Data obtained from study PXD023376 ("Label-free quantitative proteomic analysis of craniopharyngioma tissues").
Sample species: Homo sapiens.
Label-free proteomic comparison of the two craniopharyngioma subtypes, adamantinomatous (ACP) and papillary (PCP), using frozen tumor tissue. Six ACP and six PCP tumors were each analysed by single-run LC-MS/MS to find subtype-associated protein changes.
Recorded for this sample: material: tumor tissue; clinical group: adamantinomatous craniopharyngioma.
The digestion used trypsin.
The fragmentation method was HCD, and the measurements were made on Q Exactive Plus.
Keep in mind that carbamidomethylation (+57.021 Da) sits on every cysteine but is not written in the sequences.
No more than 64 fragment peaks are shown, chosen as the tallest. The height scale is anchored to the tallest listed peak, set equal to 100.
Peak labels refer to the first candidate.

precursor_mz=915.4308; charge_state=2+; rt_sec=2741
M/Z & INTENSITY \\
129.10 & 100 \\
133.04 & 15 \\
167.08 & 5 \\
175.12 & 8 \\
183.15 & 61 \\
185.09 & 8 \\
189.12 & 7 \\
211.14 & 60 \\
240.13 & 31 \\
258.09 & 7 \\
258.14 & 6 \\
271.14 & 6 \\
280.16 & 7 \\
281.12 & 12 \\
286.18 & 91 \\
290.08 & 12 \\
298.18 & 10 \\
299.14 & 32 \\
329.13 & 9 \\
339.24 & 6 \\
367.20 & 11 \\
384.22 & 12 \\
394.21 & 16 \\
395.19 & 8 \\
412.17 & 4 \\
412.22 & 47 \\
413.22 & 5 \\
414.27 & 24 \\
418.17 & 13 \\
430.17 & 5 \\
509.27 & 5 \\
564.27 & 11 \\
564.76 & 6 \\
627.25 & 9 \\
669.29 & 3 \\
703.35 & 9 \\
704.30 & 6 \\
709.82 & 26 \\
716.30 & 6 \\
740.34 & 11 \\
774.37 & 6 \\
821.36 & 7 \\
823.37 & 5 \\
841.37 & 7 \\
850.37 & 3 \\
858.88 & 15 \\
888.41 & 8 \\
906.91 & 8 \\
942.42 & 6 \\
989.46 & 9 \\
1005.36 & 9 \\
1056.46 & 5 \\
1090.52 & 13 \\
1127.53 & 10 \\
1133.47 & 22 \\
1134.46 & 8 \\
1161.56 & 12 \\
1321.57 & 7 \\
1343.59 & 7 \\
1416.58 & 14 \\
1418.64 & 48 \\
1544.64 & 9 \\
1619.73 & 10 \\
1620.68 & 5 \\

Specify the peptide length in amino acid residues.
17 amino acid residues.

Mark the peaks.
189.12 (y2 +IG), 286.18 (y3 +P), 414.27 (y4 +K), 703.35 (y6 +CE), 774.37 (y7 +A), 888.41 (y8 +N), 989.46 (y9 +T), 1090.52 (y10 +T), 1161.56 (y11 +A), 1321.57 (y12 +C), 1418.64 (y13 +P), 709.82 (y13 2+), 1619.73 (y15 +SN), 858.88 (y16 2+ +P), 211.14 (b2 +LP), 298.18 (b3 +S), 412.22 (b4 +N), 509.27 (b5 +P), 669.29 (b6 +C), 740.34 (b7 +A), 841.37 (b8 +T), 942.42 (b9 +T), 1056.46 (b10 +N), 1127.53 (b11 +A), 1416.58 (b13 +CE), 821.36 (b15 2+ +KP), 850.37 (y16-NH3 2+), 280.16 (b3-H2O), 394.21 (b4-H2O), 395.19 (b4-NH3), 823.37 (b8-H2O), 183.15 (a2), 384.22 (a4), 906.91 (precursor-NH3 2+), 167.08 (internal-PS-H2O), 185.09 (internal-PS), 240.13 (internal-EK-H2O), 258.09 (internal-PC), 258.14 (internal-EK), 281.12 (internal-PSN-H2O), 290.08 (internal-CE), 299.14 (internal-PSN), 329.13 (internal-PCA), 339.24 (internal-KPI), 418.17 (internal-CEK), 627.25 (internal-PSNPCA), 133.04 (C(cam) immonium)

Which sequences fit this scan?
LPSNPCATTNACEKPIG
Match probability: 0.99

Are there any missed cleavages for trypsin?
None were missed.

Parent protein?
Keratin, type I cuticular Ha3-II (KRT33B, Q14525), residues 367 to 383.

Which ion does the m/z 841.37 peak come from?
It is b8 at m/z 841.37: the first 8 residues (LPSNPCAT), charge 1+.